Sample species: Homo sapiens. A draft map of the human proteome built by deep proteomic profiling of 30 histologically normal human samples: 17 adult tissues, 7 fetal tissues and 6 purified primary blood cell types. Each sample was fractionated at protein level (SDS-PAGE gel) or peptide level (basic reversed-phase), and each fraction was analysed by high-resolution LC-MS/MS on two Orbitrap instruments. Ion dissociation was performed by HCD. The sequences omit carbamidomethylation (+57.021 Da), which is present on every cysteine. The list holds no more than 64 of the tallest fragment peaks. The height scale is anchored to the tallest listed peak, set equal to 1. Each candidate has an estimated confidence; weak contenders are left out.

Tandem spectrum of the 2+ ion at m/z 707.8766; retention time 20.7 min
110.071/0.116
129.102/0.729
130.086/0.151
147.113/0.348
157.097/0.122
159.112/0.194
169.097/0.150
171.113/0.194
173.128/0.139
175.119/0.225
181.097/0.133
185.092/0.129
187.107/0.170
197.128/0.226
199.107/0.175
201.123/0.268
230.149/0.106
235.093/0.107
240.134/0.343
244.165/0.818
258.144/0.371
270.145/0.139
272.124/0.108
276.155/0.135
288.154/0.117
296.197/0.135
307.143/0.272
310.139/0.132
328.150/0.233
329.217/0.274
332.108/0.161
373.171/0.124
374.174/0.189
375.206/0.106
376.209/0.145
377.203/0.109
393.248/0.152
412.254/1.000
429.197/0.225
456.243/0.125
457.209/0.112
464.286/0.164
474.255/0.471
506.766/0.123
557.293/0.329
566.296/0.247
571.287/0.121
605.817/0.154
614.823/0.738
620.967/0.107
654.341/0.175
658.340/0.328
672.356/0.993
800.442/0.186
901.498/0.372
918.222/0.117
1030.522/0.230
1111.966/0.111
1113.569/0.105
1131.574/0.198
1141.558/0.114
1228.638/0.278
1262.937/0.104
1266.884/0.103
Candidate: VSPTETKPTPTEK
Probability: 0.99
Modifications: none
Precursor error: +2.5 ppm
Intensity explained: 56%
Bond coverage: 10 of 12
Protein match: Titin (TTN, Q8WZ42)
Order not shown by the fragments: T4-E5, P8-T9
Peak labels: 147.113 [y1], 276.155 [y2], 377.203 [y3], 474.255 [y4], 672.356 [y6], 800.442 [y7], 901.498 [y8], 566.296 [y10++], 1228.638 [y11], 614.823 [y11++], 658.340 [y12++], 187.107 [b2], 129.102 [y1-H2O], 130.086 [y1-NH3], 258.144 [y2-H2O], 456.243 [y4-H2O], 557.293 [y5-H2O], 654.341 [y6-H2O], 506.766 [y9-H2O++], 1113.569 [y10-H2O], 605.817 [y11-H2O++], 169.097 [b2-H2O], 159.112 [a2], 157.097 [int(SP-CO)], 171.113 [int(PT-CO)], 181.097 [int(PT-H2O)], 185.092 [int(SP)], 199.107 [int(PT)], 230.149 [int(TK)], 310.139 [int(PTE-H2O)], 328.150 [int(PTE)], 429.197 [int(PTET)]